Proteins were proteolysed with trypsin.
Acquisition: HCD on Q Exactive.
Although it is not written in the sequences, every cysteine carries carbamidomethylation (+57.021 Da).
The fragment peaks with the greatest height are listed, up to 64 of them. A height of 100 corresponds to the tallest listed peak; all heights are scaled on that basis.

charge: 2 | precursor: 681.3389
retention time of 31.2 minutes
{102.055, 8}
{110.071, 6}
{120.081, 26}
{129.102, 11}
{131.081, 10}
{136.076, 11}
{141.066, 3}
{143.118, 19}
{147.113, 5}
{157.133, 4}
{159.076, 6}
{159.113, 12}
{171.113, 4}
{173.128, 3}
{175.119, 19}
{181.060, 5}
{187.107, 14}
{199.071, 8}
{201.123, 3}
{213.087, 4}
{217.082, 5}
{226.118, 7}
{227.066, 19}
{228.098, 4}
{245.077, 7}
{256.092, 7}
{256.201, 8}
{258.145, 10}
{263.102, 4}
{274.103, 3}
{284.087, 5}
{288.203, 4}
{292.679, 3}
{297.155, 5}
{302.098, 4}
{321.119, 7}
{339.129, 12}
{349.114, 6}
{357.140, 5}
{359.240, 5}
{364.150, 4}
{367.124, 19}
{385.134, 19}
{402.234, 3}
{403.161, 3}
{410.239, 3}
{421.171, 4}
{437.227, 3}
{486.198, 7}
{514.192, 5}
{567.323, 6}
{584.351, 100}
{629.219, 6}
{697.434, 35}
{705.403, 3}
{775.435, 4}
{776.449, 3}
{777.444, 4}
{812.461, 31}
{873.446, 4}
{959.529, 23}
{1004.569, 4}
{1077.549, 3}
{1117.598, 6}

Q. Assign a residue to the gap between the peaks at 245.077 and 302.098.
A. Difference 57.021, in line with glycine (G) (residue mass 57.021).

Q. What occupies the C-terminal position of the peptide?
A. The residue is arginine (R).

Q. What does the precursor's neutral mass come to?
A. Neutral mass = 2 × (m/z − 1.00728) = 1360.663 Da.

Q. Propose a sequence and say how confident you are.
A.
1. EDGTFDIPQALR (0.99)

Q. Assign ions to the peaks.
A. 102.06 a1+, 120.08 imm(F), 131.08 int GT-CO, 141.07 int GT-H2O, 159.08 int GT, 175.12 y1+, 217.08 a2+, 226.12 int PQ, 227.07 b2-H2O+, 245.08 b2+, 263.10 int FD, 274.10 a3+, 284.09 b3-H2O+, 288.20 y2+, 297.16 int PQA, 302.10 b3+, 359.24 y3+, 364.15 int TFD, 385.13 b4-H2O+, 410.24 int IPQA, 421.17 int DGTF, 567.32 y5-NH3+, 584.35 y5+, 697.43 y6+, 812.46 y7+, 959.53 y8+, 1117.60 y10+

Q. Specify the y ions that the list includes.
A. y1, y2, y3, y5, y6, y7, y8 and y10.